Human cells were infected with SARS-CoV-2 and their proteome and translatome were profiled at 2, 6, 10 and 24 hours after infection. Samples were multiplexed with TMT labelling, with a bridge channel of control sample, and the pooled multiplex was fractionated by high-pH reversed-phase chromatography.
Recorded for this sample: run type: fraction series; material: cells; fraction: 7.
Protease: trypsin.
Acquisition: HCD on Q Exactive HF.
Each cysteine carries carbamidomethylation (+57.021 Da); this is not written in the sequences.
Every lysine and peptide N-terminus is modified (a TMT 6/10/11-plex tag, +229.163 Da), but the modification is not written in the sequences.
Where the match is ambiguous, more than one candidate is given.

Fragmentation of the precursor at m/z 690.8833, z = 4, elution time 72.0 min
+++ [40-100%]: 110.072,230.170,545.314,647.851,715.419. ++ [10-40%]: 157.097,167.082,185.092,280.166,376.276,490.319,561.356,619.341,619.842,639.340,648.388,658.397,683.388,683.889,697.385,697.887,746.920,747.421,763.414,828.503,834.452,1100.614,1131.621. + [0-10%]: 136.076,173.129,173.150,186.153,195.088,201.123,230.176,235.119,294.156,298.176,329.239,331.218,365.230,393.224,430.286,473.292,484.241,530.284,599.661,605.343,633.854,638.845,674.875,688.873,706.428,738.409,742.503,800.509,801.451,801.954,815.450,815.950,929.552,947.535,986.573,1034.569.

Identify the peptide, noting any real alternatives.
TVDLGLTGNHGVVHPSLADSANK, almost certain

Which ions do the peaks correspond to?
{"110.072": "H immonium", "157.097": "int(GV)", "167.082": "int(PS-H2O)", "173.129": "int(SL-CO)", "185.092": "int(PS)", "195.088": "int(HG)", "201.123": "int(SL)", "230.170": "cleaved tag", "235.119": "int(HP)", "280.166": "int(PSL-H2O)", "294.156": "int(HGV)", "298.176": "int(PSL)", "331.218": "b1", "376.276": "y1", "393.224": "int(HGVV)", "430.286": "b2", "473.292": "y2-NH3", "484.241": "int(PSLAD)", "490.319": "y2", "545.314": "b3", "561.356": "y3", "619.341": "b10++", "619.842": "b10++ iso1", "638.845": "b11-H2O++", "639.340": "b11-NH3++", "647.851": "b11++", "648.388": "y4", "658.397": "b4", "688.873": "b12-NH3++", "697.385": "b12++", "697.887": "b12++ iso1", "715.419": "b5", "738.409": "b13-NH3++", "746.920": "b13++", "747.421": "b13++ iso1", "763.414": "y5", "800.509": "a6", "815.450": "b14++", "815.950": "b14++ iso1", "828.503": "b6", "834.452": "y6", "929.552": "b7", "947.535": "y7", "986.573": "b8", "1034.569": "y8", "1100.614": "b9", "1131.621": "y9"}

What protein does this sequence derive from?
Complex I assembly factor ACAD9, mitochondrial (ACAD9, Q9H845), residues 478 to 500.

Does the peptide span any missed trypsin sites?
None present.